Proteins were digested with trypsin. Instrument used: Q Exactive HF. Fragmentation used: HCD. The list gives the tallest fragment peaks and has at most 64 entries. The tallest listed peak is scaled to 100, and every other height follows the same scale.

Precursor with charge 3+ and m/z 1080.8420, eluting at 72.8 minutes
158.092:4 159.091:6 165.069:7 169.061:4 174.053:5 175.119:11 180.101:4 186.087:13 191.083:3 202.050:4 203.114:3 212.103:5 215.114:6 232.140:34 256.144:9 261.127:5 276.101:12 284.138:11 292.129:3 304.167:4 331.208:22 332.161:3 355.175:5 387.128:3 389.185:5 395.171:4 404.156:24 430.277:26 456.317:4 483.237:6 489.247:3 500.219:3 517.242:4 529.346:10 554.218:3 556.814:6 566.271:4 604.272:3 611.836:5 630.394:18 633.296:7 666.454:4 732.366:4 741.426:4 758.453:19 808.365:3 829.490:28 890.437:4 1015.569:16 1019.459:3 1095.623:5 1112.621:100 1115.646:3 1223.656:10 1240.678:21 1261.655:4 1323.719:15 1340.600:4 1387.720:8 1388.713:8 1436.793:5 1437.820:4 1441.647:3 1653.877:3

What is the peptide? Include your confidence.
GQW[+31.9898]LSGFFDYGSFSEIM[+15.9949]QPWAQTVVVGR [0.90]

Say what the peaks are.
a2 = 158.092, imm W = 159.091, b2-17 = 169.061, y1 = 175.119, b2 = 186.087, y2-17 = 215.114, y2 = 232.140, int(PW-28) = 256.144, int(IM[+15.9949]) = 261.127, int(M[+15.9949]Q) = 276.101, int(PW) = 284.138, int(SGF) = 292.129, int(W[+31.9898]L-28) = 304.167, y3 = 331.208, int(W[+31.9898]L) = 332.161, int(PWA) = 355.175, b3-17 = 387.128, int(IM[+15.9949]Q) = 389.185, b3 = 404.156, y4 = 430.277, int(QPWA) = 483.237, a4 = 489.247, b4-17 = 500.219, b4 = 517.242, y5 = 529.346, y10^2 = 556.814, b5 = 604.272, y11-18^2 = 611.836, y6 = 630.394, y7-17 = 741.426, y7 = 758.453, b7 = 808.365, y8 = 829.490, y9 = 1015.569, y10 = 1112.621, y11-17 = 1223.656, y11 = 1240.678, y12-64 = 1323.719, y12 = 1387.720, y12 13C = 1388.713, y13-64 = 1436.793